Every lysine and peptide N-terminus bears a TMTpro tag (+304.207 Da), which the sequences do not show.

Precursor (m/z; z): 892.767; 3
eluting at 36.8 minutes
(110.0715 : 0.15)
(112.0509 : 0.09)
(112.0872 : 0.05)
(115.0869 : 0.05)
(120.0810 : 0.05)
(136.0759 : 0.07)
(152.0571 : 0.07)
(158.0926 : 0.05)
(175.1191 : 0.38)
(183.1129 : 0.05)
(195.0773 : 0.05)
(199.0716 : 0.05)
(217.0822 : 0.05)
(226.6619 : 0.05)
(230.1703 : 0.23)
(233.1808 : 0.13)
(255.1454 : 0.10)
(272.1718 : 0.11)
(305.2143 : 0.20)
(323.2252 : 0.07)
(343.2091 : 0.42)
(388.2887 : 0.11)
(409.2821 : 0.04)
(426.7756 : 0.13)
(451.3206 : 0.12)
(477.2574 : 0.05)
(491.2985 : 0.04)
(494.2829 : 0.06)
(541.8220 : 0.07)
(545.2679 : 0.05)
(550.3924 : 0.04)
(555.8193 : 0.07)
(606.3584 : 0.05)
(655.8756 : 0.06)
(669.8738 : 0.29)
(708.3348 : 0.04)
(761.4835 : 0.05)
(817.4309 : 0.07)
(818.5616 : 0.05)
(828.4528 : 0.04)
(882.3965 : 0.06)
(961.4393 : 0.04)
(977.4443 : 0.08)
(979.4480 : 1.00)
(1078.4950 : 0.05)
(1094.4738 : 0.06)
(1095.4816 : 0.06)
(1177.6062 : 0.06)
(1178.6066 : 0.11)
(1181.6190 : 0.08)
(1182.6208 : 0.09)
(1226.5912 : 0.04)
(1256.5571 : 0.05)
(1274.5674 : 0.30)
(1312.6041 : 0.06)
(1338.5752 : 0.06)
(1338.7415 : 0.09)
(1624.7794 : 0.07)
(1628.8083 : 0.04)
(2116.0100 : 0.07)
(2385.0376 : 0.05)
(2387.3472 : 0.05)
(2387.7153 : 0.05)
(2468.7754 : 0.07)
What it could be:
* KDEELDPM[Oxidation]DPSSYSDAPR (prob. 0.99)
PTMs: oxidation on M8
Share of listed intensity explained: 56%
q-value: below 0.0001
Observed mass: 2675.279 Da
Residues the ladder does not order: K1-D2, L5-D6, P7-M8, S14-D15
Interpreted peaks:
(110.0715 : 0.15) = unassigned
(112.0509 : 0.09) = unassigned
(112.0872 : 0.05) = immonium R-NH3
(115.0869 : 0.05) = unassigned
(120.0810 : 0.05) = unassigned
(136.0759 : 0.07) = immonium Y
(152.0571 : 0.07) = unassigned
(158.0926 : 0.05) = y(1)-NH3
(175.1191 : 0.38) = y(1)
(183.1129 : 0.05) = unassigned
(195.0773 : 0.05) = unassigned
(199.0716 : 0.05) = unassigned
(217.0822 : 0.05) = unassigned
(226.6619 : 0.05) = unassigned
(230.1703 : 0.23) = unassigned
(233.1808 : 0.13) = unassigned
(255.1454 : 0.10) = y(2)-NH3
(272.1718 : 0.11) = y(2)
(305.2143 : 0.20) = tag ion
(323.2252 : 0.07) = unassigned
(343.2091 : 0.42) = y(3)
(388.2887 : 0.11) = unassigned
(409.2821 : 0.04) = unassigned
(426.7756 : 0.13) = b(2)(2+)
(451.3206 : 0.12) = unassigned
(477.2574 : 0.05) = unassigned
(491.2985 : 0.04) = b(3)(2+)
(494.2829 : 0.06) = unassigned
(541.8220 : 0.07) = unassigned
(545.2679 : 0.05) = y(5)
(550.3924 : 0.04) = unassigned
(555.8193 : 0.07) = b(4)(2+)
(606.3584 : 0.05) = unassigned
(655.8756 : 0.06) = unassigned
(669.8738 : 0.29) = b(6)(2+)
(708.3348 : 0.04) = y(6)
(761.4835 : 0.05) = unassigned
(817.4309 : 0.07) = unassigned
(818.5616 : 0.05) = unassigned
(828.4528 : 0.04) = unassigned
(882.3965 : 0.06) = y(8)
(961.4393 : 0.04) = y(9)-H2O
(977.4443 : 0.08) = unassigned
(979.4480 : 1.00) = y(9)
(1078.4950 : 0.05) = unassigned
(1094.4738 : 0.06) = y(10)
(1095.4816 : 0.06) = y(10) isotope
(1177.6062 : 0.06) = unassigned
(1178.6066 : 0.11) = unassigned
(1181.6190 : 0.08) = unassigned
(1182.6208 : 0.09) = unassigned
(1226.5912 : 0.04) = unassigned
(1256.5571 : 0.05) = unassigned
(1274.5674 : 0.30) = y(12)-CH4SO
(1312.6041 : 0.06) = unassigned
(1338.5752 : 0.06) = y(12)
(1338.7415 : 0.09) = b(6)
(1624.7794 : 0.07) = unassigned
(1628.8083 : 0.04) = unassigned
(2116.0100 : 0.07) = unassigned
(2385.0376 : 0.05) = unassigned
(2387.3472 : 0.05) = unassigned
(2387.7153 : 0.05) = unassigned
(2468.7754 : 0.07) = unassigned

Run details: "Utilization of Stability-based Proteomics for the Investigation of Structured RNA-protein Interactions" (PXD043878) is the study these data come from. The sample was prepared from Homo sapiens. Sample conditions: strain: LNCaP; material: nuclear lysate. Digested with trypsin. Acquired on Orbitrap Exploris 480 with HCD.